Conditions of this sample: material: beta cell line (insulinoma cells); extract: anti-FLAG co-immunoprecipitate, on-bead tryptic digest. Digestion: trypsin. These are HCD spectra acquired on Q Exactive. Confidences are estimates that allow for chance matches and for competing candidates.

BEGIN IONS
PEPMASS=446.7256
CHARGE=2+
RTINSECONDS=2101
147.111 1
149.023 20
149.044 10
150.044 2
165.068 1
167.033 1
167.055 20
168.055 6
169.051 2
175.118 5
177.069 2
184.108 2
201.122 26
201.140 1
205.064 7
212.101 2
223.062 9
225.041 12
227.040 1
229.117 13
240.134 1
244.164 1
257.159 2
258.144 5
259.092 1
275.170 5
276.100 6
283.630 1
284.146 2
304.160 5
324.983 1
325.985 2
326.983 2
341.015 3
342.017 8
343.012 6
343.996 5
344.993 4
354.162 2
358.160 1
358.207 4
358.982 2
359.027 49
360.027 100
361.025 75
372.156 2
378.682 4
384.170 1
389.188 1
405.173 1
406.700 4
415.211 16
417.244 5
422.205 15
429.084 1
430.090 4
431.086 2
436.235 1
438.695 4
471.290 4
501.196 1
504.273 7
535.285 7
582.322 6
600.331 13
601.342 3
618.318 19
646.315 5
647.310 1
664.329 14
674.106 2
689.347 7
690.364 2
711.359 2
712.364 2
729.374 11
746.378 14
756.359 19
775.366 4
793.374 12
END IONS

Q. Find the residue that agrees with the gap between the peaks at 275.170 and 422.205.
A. Measured gap 147.035 versus residue mass 147.035: a match to methionine (M) with oxidation.

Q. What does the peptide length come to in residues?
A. Residue count: 7.

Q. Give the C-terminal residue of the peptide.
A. Lysine, K.

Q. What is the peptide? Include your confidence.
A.
1. VEEIM(ox)QK (near certain)

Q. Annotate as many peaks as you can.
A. 147.111 [y_1], 201.122 [a_2], 229.117 [b_2], 257.159 [y_2-H2O], 258.144 [y_2-NH3], 275.170 [y_2], 358.160 [b_3], 358.207 [y_3-CH4SO], 405.173 [y_3-NH3], 422.205 [y_3], 471.290 [y_4-CH4SO], 535.285 [y_4], 600.331 [y_5-CH4SO], 646.315 [y_5-H2O], 647.310 [y_5-NH3], 664.329 [y_5], 729.374 [y_6-CH4SO], 775.366 [y_6-H2O], 793.374 [y_6]

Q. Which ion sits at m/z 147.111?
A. The annotation at m/z 147.111 is y_1, which stands for the last residue (K), charge 1+.

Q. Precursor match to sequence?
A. Taking 446.7259 as the calculated m/z, the error equals -0.6 ppm.

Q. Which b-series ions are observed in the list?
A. b2 and b3.